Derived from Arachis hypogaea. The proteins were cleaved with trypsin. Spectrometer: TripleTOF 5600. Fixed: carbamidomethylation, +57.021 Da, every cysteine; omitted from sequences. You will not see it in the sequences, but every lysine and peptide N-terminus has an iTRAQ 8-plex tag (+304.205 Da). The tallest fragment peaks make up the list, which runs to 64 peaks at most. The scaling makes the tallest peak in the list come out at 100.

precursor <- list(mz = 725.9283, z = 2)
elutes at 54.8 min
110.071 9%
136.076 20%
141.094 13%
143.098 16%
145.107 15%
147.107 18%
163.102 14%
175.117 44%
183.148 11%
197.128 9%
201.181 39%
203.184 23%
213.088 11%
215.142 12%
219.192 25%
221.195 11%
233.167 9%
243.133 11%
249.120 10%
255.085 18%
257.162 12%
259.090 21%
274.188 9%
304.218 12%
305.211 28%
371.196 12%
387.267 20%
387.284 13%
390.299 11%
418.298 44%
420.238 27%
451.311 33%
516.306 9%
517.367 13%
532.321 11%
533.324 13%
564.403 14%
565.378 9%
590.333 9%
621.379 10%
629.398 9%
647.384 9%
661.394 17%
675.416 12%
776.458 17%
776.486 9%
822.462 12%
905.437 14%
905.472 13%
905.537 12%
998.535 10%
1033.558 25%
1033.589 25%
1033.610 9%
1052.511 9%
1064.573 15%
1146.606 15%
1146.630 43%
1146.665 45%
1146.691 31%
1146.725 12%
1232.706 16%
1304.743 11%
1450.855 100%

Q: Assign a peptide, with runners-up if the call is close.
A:
- LQEFIELVR, very strong, 99%

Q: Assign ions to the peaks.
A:
ion	m/z
b1	418.298
y1	175.117
intact tag	305.211
y8	1033.558
y3	387.267
y6	776.458
b6	1064.573
b4	822.462
y2-NH3	257.162
a1	390.299
y2	274.188
y5	629.398
a3	647.384
y4	516.306

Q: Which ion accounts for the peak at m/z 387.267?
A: m/z 387.267 corresponds to y3, i.e. the last 3 residues (LVR), charge 1+.